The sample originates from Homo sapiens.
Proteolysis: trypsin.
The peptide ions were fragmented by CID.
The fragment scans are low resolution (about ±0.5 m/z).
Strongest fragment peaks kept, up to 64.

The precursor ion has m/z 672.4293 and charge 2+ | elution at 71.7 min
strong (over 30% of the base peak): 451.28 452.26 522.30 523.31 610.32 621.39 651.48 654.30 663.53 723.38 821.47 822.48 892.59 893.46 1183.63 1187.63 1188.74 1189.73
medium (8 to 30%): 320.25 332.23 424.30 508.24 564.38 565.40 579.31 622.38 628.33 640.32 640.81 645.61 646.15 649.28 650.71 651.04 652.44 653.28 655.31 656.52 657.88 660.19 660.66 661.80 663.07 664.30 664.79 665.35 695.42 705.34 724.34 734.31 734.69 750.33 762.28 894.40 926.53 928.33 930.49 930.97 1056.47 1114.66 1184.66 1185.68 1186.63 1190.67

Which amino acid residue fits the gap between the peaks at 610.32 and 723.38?
The gap amounts to 113.06; the matching residue is leucine or isoleucine (L/I) at residue mass 113.08.

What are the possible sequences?
[TMTpro]-FASIVAK[TMTpro]
Match probability: 0.99

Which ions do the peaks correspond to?
451.28: y1+; 522.30: y2+; 621.39: y3+; 821.47: y5+; 892.59: y6+; 610.32: b3+; 723.38: b4+; 822.48: b5+; 705.34: b4-H2O+; 424.30: a1+; 695.42: a4+; 663.53: precursor-H2O++; 622.38: y3+ isotope; 724.34: b4+ isotope

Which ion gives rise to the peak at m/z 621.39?
That's y3+ at m/z 621.39, in other words the last 3 residues (VAK), charge 1+.